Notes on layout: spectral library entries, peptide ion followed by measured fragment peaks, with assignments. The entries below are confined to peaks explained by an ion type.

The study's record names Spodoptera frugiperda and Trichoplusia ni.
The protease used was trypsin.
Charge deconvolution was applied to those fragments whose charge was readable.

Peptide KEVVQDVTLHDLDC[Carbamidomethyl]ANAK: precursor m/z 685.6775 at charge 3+
```
  [110.072]=507 imm H
  [129.102]=999 y1-18
  [130.086]=183 y1-17
  [133.043]=44 imm C(cam)
  [147.113]=292 y1
  [158.092]=36 int(AN-28)
  [171.149]=79 int(VV-28)
  [186.087]=38 int(AN)
  [187.144]=46 int(TL-28)
  [199.144]=40 int(VV)
  [200.139]=39 y2-18
  [201.123]=173 y2-17
  [211.108]=41 int(EV-18)
  [215.139]=59 int(TL)
  [218.150]=179 y2
  [223.155]=37 int(LH-28)
  [228.134]=88 int(VQ)
  [229.118]=124 int(EV)
  [240.134]=234 b2-18
  [241.120]=95 b2-17
  [244.093]=107 int(QD)
  [251.150]=62 int(LH)
  [253.094]=88 int(HD)
  [258.145]=111 b2
  [315.166]=68 y3-17
  [332.193]=116 y3
  [339.203]=70 b3-18
  [340.186]=62 b3-17
  [343.161]=148 int(VQD)
  [357.214]=112 b3
  [366.179]=32 int(LHD)
  [403.232]=52 y4
  [428.290]=33 a4
  [442.230]=78 int(VVQD)
  [456.286]=75 b4
  [481.206]=52 int(HDLD)
  [563.260]=184 y5
  [678.286]=83 y6
  [678.837]=56 y12^2
  [682.343]=35 b6-17
  [699.368]=104 b6
  [746.889]=44 b13^2
  [791.371]=158 y7
  [881.479]=45 b8-18
  [899.475]=77 b8
  [906.398]=295 y8
  [1012.573]=39 b9
  [1043.457]=549 y9
  [1156.544]=77 y10
  [1257.587]=120 y11
  [1264.653]=68 b11
  [1582.725]=154 y14-17
  [1599.742]=49 y14
  [1698.816]=66 y15
```
Reliability: firm, 99%